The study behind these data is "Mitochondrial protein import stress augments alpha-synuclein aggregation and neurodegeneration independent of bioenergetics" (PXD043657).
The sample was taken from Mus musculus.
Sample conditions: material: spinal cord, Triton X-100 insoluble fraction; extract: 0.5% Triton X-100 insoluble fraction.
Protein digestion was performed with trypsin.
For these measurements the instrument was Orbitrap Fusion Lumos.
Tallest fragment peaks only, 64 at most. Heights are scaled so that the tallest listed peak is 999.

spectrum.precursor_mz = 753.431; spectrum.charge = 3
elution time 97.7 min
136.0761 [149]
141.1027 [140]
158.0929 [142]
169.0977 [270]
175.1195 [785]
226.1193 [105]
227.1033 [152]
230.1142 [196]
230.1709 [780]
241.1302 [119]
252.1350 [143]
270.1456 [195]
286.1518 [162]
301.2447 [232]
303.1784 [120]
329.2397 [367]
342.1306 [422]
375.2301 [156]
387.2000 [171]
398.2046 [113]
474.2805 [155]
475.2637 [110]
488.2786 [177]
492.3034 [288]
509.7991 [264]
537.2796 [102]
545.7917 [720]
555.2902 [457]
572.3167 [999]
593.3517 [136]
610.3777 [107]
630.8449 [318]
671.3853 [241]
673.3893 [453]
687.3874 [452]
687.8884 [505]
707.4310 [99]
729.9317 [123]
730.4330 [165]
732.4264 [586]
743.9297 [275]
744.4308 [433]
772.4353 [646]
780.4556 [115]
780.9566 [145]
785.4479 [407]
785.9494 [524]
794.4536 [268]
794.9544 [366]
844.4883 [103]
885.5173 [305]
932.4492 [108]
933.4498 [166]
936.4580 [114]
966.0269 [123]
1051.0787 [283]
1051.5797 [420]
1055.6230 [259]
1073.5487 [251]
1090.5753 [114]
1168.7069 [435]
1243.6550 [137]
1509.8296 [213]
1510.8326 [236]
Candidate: (+229.16)-VYTRPEDLGLLTVPATQR
Assignment confidence: 0.99
Also possible: none found
Calculated mass: 2257.2633 Da | Share of listed intensity explained: 82% | Bonds covered: 15 of 17 | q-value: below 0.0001 | Stretches of unproven order: P5-E6, A15-T16
Marked peaks:
136.0761 [149] immonium Y
141.1027 [140] internal PA-CO
158.0929 [142] y1-NH3
169.0977 [270] internal PA
175.1195 [785] y1
226.1193 [105] ?
227.1033 [152] internal PE
230.1142 [196] internal TQ
230.1709 [780] whole tag
241.1302 [119] ?
252.1350 [143] internal PAT-H2O
270.1456 [195] internal PAT
286.1518 [162] y2-NH3
301.2447 [232] a1
303.1784 [120] y2
329.2397 [367] b1
342.1306 [422] internal PED
375.2301 [156] b4++
387.2000 [171] y3-NH3
398.2046 [113] internal PATQ
474.2805 [155] ?
475.2637 [110] y4
488.2786 [177] b6++
492.3034 [288] b2
509.7991 [264] ?
537.2796 [102] b7-NH3++
545.7917 [720] b7++
555.2902 [457] y5-NH3
572.3167 [999] y5
593.3517 [136] b3
610.3777 [107] ?
630.8449 [318] b9++
671.3853 [241] y6
673.3893 [453] ?
687.3874 [452] b10++
687.8884 [505] b10++ isotope
707.4310 [99] ?
729.9317 [123] ?
730.4330 [165] ?
732.4264 [586] b4-NH3
743.9297 [275] b11++
744.4308 [433] b11++ isotope
772.4353 [646] y7
780.4556 [115] ?
780.9566 [145] ?
785.4479 [407] b12-H2O++
785.9494 [524] b12-H2O++ isotope
794.4536 [268] b12++
794.9544 [366] b12++ isotope
844.4883 [103] ?
885.5173 [305] y8
932.4492 [108] ?
933.4498 [166] ?
936.4580 [114] ?
966.0269 [123] ?
1051.0787 [283] ?
1051.5797 [420] ?
1055.6230 [259] y10
1073.5487 [251] b7-NH3
1090.5753 [114] b7
1168.7069 [435] y11
1243.6550 [137] b9-NH3
1509.8296 [213] y14
1510.8326 [236] y14 isotope